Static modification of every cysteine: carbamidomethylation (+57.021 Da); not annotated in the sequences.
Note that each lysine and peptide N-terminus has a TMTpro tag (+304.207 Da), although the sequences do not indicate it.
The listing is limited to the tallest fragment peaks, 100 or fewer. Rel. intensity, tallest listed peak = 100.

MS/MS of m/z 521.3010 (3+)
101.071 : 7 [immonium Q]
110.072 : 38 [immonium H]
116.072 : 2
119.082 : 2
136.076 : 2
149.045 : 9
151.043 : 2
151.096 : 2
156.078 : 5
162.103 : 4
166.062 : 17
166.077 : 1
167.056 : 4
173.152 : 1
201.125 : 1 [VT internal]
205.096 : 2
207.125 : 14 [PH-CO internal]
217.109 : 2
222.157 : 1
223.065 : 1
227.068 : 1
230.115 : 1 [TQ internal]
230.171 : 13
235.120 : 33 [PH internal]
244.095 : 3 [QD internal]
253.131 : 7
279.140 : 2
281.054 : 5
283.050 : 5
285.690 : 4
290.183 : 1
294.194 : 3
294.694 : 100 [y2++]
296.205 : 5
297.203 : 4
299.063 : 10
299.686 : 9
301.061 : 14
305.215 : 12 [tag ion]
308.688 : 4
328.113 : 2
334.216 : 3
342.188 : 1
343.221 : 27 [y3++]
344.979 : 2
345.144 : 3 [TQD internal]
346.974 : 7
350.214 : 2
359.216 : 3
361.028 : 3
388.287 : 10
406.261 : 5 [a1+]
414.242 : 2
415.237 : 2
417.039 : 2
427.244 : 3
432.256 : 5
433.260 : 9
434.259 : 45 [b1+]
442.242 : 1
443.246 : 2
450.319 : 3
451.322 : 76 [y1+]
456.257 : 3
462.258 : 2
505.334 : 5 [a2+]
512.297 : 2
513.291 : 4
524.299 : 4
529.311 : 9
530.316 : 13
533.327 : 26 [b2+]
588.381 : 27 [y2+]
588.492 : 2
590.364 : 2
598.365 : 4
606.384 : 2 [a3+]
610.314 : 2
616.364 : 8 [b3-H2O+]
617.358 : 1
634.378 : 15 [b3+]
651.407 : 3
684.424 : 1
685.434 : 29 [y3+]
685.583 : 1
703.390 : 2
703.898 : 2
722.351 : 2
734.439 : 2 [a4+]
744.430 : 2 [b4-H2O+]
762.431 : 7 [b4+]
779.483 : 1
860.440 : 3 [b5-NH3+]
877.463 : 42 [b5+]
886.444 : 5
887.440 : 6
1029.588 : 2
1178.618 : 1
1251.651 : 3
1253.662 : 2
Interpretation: EVTQDPHK 99%
Modified residues: only the fixed ones; Elemental formula: C56[13C]14H114N14[15N]4O21; Calculated monoisotopic mass: 1560.8757 Da; Precursor mass error: +3.5 ppm; Backbone bonds with an ion: 7 of 7; Organism: Mus musculus; Precursor neutral mass: 1560.881 Da; Residues the ladder does not order: none

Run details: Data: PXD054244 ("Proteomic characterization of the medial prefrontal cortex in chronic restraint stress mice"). Sampled organism(s): Mus musculus. The sample: material: medial prefrontal cortex. Digestion was done with trypsin. Spectra were acquired on Orbitrap Fusion Lumos.